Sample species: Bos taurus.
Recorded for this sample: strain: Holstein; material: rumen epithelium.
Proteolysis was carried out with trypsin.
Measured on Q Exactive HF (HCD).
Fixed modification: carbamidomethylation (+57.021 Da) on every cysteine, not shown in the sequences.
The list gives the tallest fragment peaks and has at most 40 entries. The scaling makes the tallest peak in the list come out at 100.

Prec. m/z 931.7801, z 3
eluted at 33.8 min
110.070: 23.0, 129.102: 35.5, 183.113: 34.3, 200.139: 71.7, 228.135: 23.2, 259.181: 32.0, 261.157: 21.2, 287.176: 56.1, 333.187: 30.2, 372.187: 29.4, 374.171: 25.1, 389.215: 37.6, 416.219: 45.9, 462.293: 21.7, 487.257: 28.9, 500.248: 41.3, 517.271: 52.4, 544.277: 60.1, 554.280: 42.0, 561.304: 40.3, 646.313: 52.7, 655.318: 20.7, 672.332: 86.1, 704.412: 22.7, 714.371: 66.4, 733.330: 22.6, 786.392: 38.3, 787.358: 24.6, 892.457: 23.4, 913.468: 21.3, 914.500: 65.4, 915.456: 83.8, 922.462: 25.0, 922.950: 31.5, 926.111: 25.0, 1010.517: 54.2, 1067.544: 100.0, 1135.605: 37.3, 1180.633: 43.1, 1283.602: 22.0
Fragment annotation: 333.187 -> y2 +WK, 714.371 -> y5 +PFH, 913.468 -> y7 +AQ, 1010.517 -> y8 +P, 1067.544 -> y9 +G, 1180.633 -> y10 +L, 1283.602 -> y22++, 228.135 -> b2 +QV, 129.102 -> y1-H2O, 733.330 -> b13-NH3++, 200.139 -> a2, 926.111 -> p-NH3+++, 110.070 -> H immonium
Call: QVEATVHKGDECQMLGPAQPFHWK, probability 0.90
Modifications: only the fixed ones
Theoretical neutral mass: 2792.3163 Da
Backbone bonds with an ion: 7 of 23
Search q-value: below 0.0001
Source protein: Plectin (PLEC, A0A3Q1MRS3)
Taxon: Bos taurus
Measured neutral mass: 2792.318 Da